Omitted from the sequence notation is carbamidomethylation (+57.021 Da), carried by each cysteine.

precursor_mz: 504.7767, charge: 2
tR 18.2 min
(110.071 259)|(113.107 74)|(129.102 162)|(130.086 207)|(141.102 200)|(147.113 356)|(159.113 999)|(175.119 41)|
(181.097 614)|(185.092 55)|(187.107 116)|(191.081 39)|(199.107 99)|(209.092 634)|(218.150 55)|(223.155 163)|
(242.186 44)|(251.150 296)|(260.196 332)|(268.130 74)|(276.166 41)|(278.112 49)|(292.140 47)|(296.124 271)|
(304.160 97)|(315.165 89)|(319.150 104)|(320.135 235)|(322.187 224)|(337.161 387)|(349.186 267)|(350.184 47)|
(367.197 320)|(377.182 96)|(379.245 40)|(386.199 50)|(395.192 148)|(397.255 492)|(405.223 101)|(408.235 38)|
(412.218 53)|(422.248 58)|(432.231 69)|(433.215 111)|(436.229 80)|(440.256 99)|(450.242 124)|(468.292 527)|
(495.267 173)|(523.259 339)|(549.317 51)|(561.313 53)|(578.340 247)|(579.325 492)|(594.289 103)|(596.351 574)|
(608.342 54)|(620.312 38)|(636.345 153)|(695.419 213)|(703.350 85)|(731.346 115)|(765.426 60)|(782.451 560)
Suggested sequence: EPSVQAHIK
ID confidence: 0.99
Modifications: none | Calculated monoisotopic mass: 1007.5400 Da | Error: -1.1 ppm
Peak labels: {"imm H": 110.071, "y1-18": 129.102, "y1-17": 130.086, "y1": 147.113, "int SV-28": 159.113, "int PS": 185.092, "int SV": 187.107, "a2": 199.107, "b2-18": 209.092, "int HI-28": 223.155, "y2-18": 242.186, "int HI": 251.150, "y2": 260.196, "b3-18": 296.124, "int SVQ": 315.165, "int AHI": 322.187, "int QAH": 337.161, "y3-18": 379.245, "b4-18": 395.192, "y3": 397.255, "int PSVQ": 412.218, "int VQAH": 436.229, "y8(2+)": 440.256, "int QAHI": 450.242, "y4": 468.292, "y5-17": 579.325, "b6-18": 594.289, "y5": 596.351, "int PSVQAH": 620.312, "y6": 695.419, "b7-18": 731.346, "y7-17": 765.426, "y7": 782.451}

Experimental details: Fragmentation type: HCD. Origin: chemical peptide synthesis.